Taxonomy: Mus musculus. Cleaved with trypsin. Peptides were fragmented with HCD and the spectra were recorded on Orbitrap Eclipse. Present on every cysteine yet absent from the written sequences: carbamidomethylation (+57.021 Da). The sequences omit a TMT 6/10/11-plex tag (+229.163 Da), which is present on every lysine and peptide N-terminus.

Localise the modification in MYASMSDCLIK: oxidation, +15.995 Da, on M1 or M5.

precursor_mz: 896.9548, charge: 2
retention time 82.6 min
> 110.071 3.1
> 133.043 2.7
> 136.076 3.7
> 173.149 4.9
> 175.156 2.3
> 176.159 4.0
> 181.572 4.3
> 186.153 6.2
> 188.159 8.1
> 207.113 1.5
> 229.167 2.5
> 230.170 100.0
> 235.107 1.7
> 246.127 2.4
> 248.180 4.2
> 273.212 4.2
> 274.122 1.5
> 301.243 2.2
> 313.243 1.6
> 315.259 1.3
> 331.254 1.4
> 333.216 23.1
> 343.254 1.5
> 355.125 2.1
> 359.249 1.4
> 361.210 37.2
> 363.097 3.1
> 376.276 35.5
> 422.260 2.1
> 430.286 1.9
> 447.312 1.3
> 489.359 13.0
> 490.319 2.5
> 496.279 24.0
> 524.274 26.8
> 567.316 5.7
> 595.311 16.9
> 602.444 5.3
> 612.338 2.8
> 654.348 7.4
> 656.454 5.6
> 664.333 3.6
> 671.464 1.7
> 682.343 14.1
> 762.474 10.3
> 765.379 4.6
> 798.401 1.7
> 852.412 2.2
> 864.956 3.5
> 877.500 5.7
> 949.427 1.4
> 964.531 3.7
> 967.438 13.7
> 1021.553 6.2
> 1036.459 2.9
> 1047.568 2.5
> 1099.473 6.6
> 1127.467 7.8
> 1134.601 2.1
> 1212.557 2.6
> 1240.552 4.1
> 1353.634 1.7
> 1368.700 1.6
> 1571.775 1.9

It sits on M5: MYASM[Oxidation]SDCLIK. Ion evidence (b1 at 361.210, b2 at 524.274 and b3 at 595.311) fits M5, not M1.

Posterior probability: 99%
Annotation: imm. C(cam) 133.043; imm. Y 136.076; int YA-CO 207.113; cleaved tag 230.170; int YA 235.107; int CL-CO 246.127; int CL 274.122; a1 333.216; y1-NH3 359.249; b1 361.210; int SDC 363.097; y1 376.276; y2 489.359; a2 496.279; b2 524.274; a3 567.316; b3 595.311; y3 602.444; a4 654.348; b4-H2O 664.333; b4 682.343; y4 762.474; b5-CH4SO 765.379; b6-CH4SO 852.412; parent-CH4SO²⁺ 864.956; y5 877.500; y6 964.531; b7-CH4SO 967.438; y7-CH4SO 1047.568; b8-CH4SO 1127.467; y8-CH4SO 1134.601; b9-CH4SO 1240.552; b10-CH4SO 1353.634; y10-CH4SO 1368.700